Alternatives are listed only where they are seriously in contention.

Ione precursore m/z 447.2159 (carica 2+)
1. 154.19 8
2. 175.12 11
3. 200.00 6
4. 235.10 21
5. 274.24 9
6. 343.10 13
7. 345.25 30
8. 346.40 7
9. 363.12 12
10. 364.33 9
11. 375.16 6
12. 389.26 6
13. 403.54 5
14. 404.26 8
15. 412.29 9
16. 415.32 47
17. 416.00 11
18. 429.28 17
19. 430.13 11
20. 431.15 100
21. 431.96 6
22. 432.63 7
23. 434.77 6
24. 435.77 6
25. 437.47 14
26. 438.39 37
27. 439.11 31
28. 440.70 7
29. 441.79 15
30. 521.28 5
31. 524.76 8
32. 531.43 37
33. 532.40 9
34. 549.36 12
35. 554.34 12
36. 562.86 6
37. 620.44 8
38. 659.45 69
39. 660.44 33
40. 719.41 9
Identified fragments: 175.12 y1 +R, 274.24 y2 +V, 345.25 y3 +A, 531.43 y4 +W, 659.45 y5 +Q, 235.10 b2 +SM[Oxidation], 363.12 b3 +Q, 549.36 b4 +W, 620.44 b5 +A, 719.41 b6 +V, 521.28 a4, 438.39 precursor-H2O++, 439.11 precursor-NH3++, 532.40 y4 iso1, 660.44 y5 iso1
Sequence: SM[Oxidation]QWAVR (secure)
PTMs: oxidation on M2 | Calculated monoisotopic mass: 892.4225 Da | Precursor mass error: -5.9 ppm | Explained intensity: 49% | Cleavages seen: 5 of 6 | Source protein: E3 ubiquitin-protein ligase UBR5 (UBR5, O95071) | Protein's organism: Homo sapiens | Residues the ladder does not order: S1-M2

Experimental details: Organism(s): Homo sapiens. Digestion enzyme: trypsin. Peptides were fragmented with CID and the spectra were recorded on LTQ Orbitrap Velos. Fragments were measured at unit resolution, so match them within 0.5 m/z.